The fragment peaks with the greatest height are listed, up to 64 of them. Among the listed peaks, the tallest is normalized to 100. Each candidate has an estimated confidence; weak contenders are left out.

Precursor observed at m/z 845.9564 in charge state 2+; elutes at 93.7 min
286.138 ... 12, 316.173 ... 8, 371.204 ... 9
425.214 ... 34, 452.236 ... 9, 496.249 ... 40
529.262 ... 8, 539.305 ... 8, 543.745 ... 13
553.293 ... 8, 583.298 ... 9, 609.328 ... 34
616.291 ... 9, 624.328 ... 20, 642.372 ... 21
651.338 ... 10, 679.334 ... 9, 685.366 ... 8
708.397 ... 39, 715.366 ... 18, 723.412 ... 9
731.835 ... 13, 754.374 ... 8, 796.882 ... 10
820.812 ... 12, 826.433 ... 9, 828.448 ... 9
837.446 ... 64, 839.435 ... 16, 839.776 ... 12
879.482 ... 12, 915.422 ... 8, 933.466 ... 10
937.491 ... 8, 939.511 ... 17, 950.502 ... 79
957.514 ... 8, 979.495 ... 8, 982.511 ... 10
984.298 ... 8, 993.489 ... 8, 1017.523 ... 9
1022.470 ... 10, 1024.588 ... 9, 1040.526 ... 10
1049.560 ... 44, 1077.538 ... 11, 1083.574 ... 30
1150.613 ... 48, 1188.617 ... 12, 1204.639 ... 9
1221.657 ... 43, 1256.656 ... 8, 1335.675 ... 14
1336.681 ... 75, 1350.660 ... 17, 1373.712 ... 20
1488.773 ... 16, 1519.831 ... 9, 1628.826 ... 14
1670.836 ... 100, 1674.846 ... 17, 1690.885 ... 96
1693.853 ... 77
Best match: LAAVDATVNQVLASRY
Estimated probability: 99%
PTMs: none | Formula: C74H123N21O24 | Monoisotopic mass: 1689.9050 Da | Backbone bonds with an ion: 9 of 15 | Species: Homo sapiens
Fragment matches:
286.138 ... 12 = internal-AVD, 316.173 ... 8 = ?, 371.204 ... 9 = ?
425.214 ... 34 = y_3, 452.236 ... 9 = ?, 496.249 ... 40 = y_4
529.262 ... 8 = ?, 539.305 ... 8 = ?, 543.745 ... 13 = ?
553.293 ... 8 = ?, 583.298 ... 9 = ?, 609.328 ... 34 = y_5
616.291 ... 9 = ?, 624.328 ... 20 = b_7-H2O, 642.372 ... 21 = ?
651.338 ... 10 = ?, 679.334 ... 9 = ?, 685.366 ... 8 = ?
708.397 ... 39 = y_6, 715.366 ... 18 = ?, 723.412 ... 9 = b_8-H2O
731.835 ... 13 = ?, 754.374 ... 8 = ?, 796.882 ... 10 = ?
820.812 ... 12 = ?, 826.433 ... 9 = ?, 828.448 ... 9 = ?
837.446 ... 64 = prec-NH3²⁺, 839.435 ... 16 = ?, 839.776 ... 12 = ?
879.482 ... 12 = ?, 915.422 ... 8 = ?, 933.466 ... 10 = y_8-NH3
937.491 ... 8 = ?, 939.511 ... 17 = ?, 950.502 ... 79 = y_8
957.514 ... 8 = ?, 979.495 ... 8 = ?, 982.511 ... 10 = ?
984.298 ... 8 = ?, 993.489 ... 8 = ?, 1017.523 ... 9 = ?
1022.470 ... 10 = ?, 1024.588 ... 9 = ?, 1040.526 ... 10 = ?
1049.560 ... 44 = y_9, 1077.538 ... 11 = ?, 1083.574 ... 30 = ?
1150.613 ... 48 = y_10, 1188.617 ... 12 = ?, 1204.639 ... 9 = y_11-NH3
1221.657 ... 43 = y_11, 1256.656 ... 8 = ?, 1335.675 ... 14 = ?
1336.681 ... 75 = y_12, 1350.660 ... 17 = ?, 1373.712 ... 20 = ?
1488.773 ... 16 = y_14-H2O, 1519.831 ... 9 = ?, 1628.826 ... 14 = ?
1670.836 ... 100 = ?, 1674.846 ... 17 = ?, 1690.885 ... 96 = ?
1693.853 ... 77 = ?

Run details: The sample derives from Homo sapiens. Biopsies lysed in HEN buffer with NBF-Cl; persulfidated proteins enriched (dimedone-based switch) or total proteome after methanol/chloroform precipitation; trypsin digestion, HLB desalting; nanoLC C18 gradient, timsTOF Pro 2 PASEF DDA; PEAKS Online. Experimental condition: material: esophageal biopsy. The protease here was trypsin. Instrument used: timsTOF Pro 2.